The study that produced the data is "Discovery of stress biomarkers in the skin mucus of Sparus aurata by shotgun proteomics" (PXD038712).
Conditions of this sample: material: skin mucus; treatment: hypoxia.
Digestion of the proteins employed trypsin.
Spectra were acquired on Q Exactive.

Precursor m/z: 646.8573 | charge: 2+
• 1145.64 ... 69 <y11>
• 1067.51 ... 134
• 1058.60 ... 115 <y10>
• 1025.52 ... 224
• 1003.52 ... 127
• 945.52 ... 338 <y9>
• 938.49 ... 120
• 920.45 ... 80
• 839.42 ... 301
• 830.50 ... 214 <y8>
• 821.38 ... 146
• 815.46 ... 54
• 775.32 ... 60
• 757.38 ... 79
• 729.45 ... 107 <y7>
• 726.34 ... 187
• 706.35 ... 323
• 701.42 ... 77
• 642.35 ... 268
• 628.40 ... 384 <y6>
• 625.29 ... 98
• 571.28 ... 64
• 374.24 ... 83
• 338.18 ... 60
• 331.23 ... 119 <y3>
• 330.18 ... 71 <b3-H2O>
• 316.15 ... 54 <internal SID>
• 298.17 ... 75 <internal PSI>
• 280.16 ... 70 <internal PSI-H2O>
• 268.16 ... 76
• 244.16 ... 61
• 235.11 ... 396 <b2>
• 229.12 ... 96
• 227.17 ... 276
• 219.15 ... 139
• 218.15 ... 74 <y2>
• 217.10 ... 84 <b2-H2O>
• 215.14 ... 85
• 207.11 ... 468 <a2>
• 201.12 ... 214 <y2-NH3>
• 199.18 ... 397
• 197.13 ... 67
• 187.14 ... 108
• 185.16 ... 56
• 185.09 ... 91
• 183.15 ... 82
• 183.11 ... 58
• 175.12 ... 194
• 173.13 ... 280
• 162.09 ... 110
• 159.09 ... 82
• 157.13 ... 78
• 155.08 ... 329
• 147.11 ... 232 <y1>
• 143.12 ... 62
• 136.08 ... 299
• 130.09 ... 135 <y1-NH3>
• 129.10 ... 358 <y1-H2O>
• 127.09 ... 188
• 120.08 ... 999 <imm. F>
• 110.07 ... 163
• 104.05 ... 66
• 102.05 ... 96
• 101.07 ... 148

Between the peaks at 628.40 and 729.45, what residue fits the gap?
Measured gap 101.05 versus residue mass 101.05: a match to threonine (T).

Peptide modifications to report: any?
No modification to report.

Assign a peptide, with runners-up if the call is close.
FSIDTTPSILAK 0.99

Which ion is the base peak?
m/z 120.08: imm. F, the immonium ion of phenylalanine.

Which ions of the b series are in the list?
b2.

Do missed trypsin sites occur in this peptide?
Zero.